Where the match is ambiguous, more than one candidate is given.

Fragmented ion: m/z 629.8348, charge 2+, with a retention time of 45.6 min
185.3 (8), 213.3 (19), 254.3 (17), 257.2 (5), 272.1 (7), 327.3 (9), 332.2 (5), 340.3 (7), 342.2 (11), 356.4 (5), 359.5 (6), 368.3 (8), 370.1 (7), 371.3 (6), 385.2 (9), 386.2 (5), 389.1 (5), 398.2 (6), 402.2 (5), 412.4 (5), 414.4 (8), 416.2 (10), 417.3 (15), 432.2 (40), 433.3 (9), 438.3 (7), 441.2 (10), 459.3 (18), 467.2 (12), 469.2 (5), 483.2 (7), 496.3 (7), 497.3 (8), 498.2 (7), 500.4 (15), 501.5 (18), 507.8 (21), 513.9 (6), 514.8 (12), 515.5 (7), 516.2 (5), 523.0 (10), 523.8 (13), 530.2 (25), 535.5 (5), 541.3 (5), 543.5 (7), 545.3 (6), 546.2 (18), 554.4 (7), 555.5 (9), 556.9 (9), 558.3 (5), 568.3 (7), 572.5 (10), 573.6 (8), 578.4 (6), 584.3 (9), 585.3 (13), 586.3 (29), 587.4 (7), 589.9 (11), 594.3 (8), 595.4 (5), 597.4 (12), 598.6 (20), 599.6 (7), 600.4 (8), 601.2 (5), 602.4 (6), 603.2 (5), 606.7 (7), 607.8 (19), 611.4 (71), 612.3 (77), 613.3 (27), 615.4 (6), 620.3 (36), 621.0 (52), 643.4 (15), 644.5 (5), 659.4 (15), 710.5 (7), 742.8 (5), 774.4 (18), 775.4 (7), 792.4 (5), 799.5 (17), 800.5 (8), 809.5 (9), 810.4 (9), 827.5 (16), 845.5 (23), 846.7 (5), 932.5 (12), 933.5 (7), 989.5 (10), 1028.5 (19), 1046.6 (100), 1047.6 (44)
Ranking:
1) LVGGSADLNPSTK [99%]
Modifications: none; Calculated mass: 1257.6565 Da; Precursor error: -1.1 ppm; Matched intensity: 36%; Bond coverage: 8 of 12; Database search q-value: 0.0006; Cleavage: one end was not made by the enzyme; Residues whose order the peaks leave open: L1-V2, P10-K13
Fragment matches:
b2	213.3
b4	327.3
y4	432.2
y4 isotope	433.3
b6-H2O or y9++	467.2
y11++	523.8
y5	546.2
b7	600.4
precursor-H2O++	621.0
y6	659.4
y7	774.4
y7 isotope	775.4
a9	799.5
b9-H2O	809.5
b9	827.5
y8	845.5
y8 isotope	846.7
y9	932.5
y9 isotope	933.5
y10	989.5
y11-H2O	1028.5
y11	1046.6
y11 isotope	1047.6

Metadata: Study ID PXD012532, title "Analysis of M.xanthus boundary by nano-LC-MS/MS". This sample is of Myxococcus xanthus DK 1622 origin. Sample details: strain: DK1622; material: colony cells from interaction zone; medium: CTT agar (1.5%); pairing: wild type with wild type (non-boundary); genotype: wild type. Peptides were generated by digestion with trypsin. Fragment spectra were generated by CID and measured on LTQ Orbitrap Velos. Fragment masses are of low resolution, good to about 0.5 m/z.